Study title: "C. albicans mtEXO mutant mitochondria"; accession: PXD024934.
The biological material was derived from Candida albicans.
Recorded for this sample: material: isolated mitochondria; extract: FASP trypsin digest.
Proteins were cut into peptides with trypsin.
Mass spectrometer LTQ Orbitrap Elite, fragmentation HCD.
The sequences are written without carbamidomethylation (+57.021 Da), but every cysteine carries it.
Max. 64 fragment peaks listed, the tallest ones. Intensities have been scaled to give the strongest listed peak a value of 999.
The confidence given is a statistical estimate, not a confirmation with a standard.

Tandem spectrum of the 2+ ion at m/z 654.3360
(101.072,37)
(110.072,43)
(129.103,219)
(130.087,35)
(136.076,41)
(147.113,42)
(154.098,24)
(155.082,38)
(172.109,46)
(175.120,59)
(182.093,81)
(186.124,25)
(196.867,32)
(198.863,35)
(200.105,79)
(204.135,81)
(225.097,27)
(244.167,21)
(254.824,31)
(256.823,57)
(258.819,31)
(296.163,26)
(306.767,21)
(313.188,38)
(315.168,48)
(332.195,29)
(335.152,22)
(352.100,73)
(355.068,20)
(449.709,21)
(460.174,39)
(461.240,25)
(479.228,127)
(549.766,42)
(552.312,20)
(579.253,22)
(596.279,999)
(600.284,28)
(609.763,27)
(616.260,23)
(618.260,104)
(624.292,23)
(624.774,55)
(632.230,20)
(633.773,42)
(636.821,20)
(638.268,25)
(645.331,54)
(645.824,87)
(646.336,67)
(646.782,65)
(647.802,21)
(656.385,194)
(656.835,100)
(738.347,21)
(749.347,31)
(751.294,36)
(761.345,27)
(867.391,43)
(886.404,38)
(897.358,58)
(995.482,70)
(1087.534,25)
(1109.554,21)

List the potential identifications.
QAIKENYEQGK
Confidence: very strong, 99%

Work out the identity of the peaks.
129.103: y1-H2O, 645.824: p-NH3^2, 182.093: b2-H2O, 204.135: y2, 200.105: b2, 995.482: y8, 645.331: p-H2O^2, 315.168: y3-NH3, 172.109: a2, 867.391: y7, 147.113: y1, 136.076: immonium Y, 313.188: b3, 101.072: a1, 130.087: y1-NH3, 332.195: y3, 296.163: b3-NH3, 461.240: y4, 186.124: y2-H2O, 624.292: y5, 738.347: y6, 552.312: b5-H2O

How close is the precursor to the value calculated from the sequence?
The error is +4.4 ppm relative to the theoretical m/z of 654.3331.

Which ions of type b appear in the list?
b2 and b3.

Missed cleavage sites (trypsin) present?
The peptide has 1, after K4.

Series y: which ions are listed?
y1, y2, y3, y4, y5, y6, y7 and y8.